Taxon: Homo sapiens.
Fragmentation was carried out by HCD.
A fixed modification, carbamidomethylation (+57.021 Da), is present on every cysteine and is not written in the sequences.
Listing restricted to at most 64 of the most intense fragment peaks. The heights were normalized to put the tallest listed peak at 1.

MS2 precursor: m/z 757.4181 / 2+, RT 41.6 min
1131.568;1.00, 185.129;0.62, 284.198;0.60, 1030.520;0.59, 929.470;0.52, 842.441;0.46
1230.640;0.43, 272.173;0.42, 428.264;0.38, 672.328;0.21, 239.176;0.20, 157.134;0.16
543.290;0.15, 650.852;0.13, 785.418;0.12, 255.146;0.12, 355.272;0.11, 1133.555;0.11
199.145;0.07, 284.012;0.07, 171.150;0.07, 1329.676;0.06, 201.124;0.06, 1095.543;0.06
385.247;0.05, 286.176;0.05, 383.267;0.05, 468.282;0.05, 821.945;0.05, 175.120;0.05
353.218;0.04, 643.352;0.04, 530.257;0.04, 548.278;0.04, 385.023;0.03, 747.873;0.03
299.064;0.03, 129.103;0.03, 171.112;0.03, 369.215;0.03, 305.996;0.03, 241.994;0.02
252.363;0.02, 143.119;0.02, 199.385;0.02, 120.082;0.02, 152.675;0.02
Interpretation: LAVVTTSGLEDGVPR (confidence 99%)
Monoisotopic mass: 1512.8148 Da
Precursor mass error: +4.5 ppm
Bonds covered: 12 of 14
From protein: Intraflagellar transport protein 57 homolog (IFT57, Q9NWB7)
Position in protein: 5-19
Species: Homo sapiens
Measured neutral mass: 1512.822 Da
Residues whose order the peaks leave open: L1-A2, G12-V13
Interpreted peaks: 143.119 (internal-AV-28), 157.134 (a2), 171.112 (internal-AV), 171.150 (internal-VV-28), 175.120 (y1), 185.129 (b2), 199.145 (internal-VV), 201.124 (internal-VT), 255.146 (y2-17), 272.173 (y2), 284.198 (b3), 355.272 (a4), 383.267 (b4), 428.264 (y4), 543.290 (y5), 672.328 (y6), 785.418 (y7), 842.441 (y8), 929.470 (y9), 1030.520 (y10), 1131.568 (y11), 1230.640 (y12)